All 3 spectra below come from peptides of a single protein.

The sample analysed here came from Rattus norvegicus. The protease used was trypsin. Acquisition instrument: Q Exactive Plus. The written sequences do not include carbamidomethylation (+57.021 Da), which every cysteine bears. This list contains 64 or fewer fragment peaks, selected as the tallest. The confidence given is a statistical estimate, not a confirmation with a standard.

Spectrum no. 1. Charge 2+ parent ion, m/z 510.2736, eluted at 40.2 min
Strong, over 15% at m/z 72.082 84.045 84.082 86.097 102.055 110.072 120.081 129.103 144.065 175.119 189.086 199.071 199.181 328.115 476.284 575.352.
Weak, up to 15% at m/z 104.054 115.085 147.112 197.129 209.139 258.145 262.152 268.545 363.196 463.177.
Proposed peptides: {"DTEVVLTSR": "99%"}
Peak identities:
72.082 → imm(V)
84.045 → imm(E-H2O)
86.097 → imm(L/I)
102.055 → imm(E)
175.119 → y1
189.086 → a2
199.071 → b2-H2O
262.152 → y2
328.115 → b3-H2O
363.196 → y3
476.284 → y4
575.352 → y5

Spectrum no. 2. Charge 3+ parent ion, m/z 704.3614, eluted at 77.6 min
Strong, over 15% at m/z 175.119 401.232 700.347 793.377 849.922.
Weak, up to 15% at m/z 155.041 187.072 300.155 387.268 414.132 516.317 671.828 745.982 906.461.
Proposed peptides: {"EGILLGEGPEAEDREEVLR": "99%"}
Peak identities:
175.119 → y1
187.072 → b2
300.155 → b3
387.268 → y3
401.232 → y6^2
516.317 → y4
671.828 → y11^2
700.347 → y12^2
793.377 → y14^2
849.922 → y15^2
906.461 → y16^2

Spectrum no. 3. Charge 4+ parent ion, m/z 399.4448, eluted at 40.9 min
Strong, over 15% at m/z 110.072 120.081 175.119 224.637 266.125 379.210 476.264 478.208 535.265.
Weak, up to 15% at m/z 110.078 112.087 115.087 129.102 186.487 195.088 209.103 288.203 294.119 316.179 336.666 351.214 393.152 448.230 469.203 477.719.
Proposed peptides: {"AHGIPFQDGHSCLR": "99%"}
Peak identities:
110.072 → imm(H)
112.087 → imm(R-NH3)
120.081 → imm(F)
175.119 → y1
195.088 → internal HG
209.103 → b2
266.125 → b3
288.203 → y2
336.666 → y5^2
351.214 → a4
379.210 → b4
448.230 → y3
476.264 → b5
477.719 → y8-H2O^2
478.208 → y8-NH3^2
535.265 → y4

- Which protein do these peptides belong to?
  Twinkle mtDNA helicase (Twnk, A0ABK0LFN5).

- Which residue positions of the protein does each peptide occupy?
  AHGIPFQDGHSCLR (66-79), EGILLGEGPEAEDREEVLR (139-157), DTEVVLTSR (258-266).

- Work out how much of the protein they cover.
  6%, that is 42 of 686 residues.